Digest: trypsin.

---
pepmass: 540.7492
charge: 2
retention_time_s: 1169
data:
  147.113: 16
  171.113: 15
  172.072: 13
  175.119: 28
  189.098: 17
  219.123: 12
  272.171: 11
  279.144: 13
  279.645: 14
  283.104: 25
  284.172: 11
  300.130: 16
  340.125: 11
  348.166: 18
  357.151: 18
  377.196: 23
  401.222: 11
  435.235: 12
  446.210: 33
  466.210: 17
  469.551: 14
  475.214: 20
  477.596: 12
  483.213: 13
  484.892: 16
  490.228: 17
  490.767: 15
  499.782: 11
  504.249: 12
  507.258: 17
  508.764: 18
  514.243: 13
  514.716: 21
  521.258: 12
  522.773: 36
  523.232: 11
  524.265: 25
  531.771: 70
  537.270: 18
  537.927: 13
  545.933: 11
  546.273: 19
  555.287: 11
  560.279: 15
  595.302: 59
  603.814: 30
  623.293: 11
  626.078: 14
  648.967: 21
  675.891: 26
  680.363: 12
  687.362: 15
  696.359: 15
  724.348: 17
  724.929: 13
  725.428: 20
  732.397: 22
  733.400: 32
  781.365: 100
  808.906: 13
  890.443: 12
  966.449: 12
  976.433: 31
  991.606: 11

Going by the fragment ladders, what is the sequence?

The neutral mass of the precursor (m/z 540.7492, 2+) is 1079.484 Da.

Reading the y ions from the C-terminus, with water plus a proton (19.018) as the start:
y1 175.119: +156.101 = R
y3 377.196: +202.077 = tentatively A + M, or D + S, or T + T, order unknown
y4 524.265: +147.069 = F
y5 595.302: +71.037 = A
y6 724.348: +129.046 = E
y7 781.365: +57.017 = G
y9 966.449: +185.084 = tentatively A + N, or G + Q, order unknown
MH+ minus the last y ion: 114.04 = N

b ladder, starting at 1.007 for a proton, read from the N-terminus:
b2 172.072: +171.065 = tentatively G + N, order unknown
b3 300.130: +128.058 = Q
b4 357.151: +57.021 = G

Given the precursor mass, the b ion at 172.072 and the y ion at 966.449 break bonds that are 57.02 apart: G

Sequence with mass gaps: NGQGEAF<gap 202.077>R.

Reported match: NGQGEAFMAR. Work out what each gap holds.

MA weighs 202.078, for the gap of 202.077.
Its calculated mass is 1079.482 Da, and the precursor gives 1079.484.

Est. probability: 0.99
Marked peaks: b2 = 172.07, y1 = 175.12, b3-NH3 = 283.10, b3 = 300.13, b4-NH3 = 340.13, b4 = 357.15, y3 = 377.20, y8-H2O++ = 446.21, y9-NH3++ = 475.21, y4 = 524.27, y5 = 595.30, y6 = 724.35, y7 = 781.37, y9 = 966.45